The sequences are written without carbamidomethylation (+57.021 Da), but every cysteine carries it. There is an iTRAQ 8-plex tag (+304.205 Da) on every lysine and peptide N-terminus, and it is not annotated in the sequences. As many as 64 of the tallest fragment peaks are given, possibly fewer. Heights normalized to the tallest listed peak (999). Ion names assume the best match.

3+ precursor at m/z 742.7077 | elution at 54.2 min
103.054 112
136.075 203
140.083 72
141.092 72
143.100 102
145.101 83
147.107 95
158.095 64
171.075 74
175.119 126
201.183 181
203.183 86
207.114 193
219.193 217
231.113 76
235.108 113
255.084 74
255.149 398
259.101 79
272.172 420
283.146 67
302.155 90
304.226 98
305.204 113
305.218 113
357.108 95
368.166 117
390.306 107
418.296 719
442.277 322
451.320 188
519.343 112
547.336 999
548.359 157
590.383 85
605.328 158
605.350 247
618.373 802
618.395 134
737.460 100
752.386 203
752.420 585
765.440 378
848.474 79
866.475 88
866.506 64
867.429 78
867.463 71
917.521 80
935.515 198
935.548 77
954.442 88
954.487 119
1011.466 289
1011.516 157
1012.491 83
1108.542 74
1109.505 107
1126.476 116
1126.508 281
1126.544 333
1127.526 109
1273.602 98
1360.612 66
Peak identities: immonium Y = 136.075; y1-NH3 = 158.095; y1 = 175.119; internal SF-CO = 207.114; internal SF = 235.108; y2-NH3 = 255.149; y2 = 272.172; a1 = 390.306; b1 = 418.296; y4 = 442.277; a2 = 519.343; b2 = 547.336; a3 = 590.383; y5 = 605.350; b3 = 618.373; y6 = 752.420; b4 = 765.440; b5-H2O = 848.474; b5 = 866.506; y7 = 867.429; b6-H2O = 935.515; y8 = 954.487; y10-NH3 = 1109.505; y10 = 1126.508; y11 = 1273.602; y12 = 1360.612
Putative IDs: {"LEAFTSFN[+0.9840]GSDFYGLPR": "90%"}
Modifications: deamidation on N8
Calculated monoisotopic mass: 2225.0948 Da
Mass error: +2.9 ppm
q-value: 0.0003
Neutral mass: 2225.101 Da
Order not fixed by the main ion series: N8-G9, G14-L15

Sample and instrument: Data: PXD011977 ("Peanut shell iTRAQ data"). The sample analysed here came from Arachis hypogaea. Recorded for this sample: run type: fraction series; material: shell; extract: high-pH reversed-phase peptide fraction; itraq channels: mixed treatment conditions. The digestion used trypsin. Instrument = TripleTOF 5600.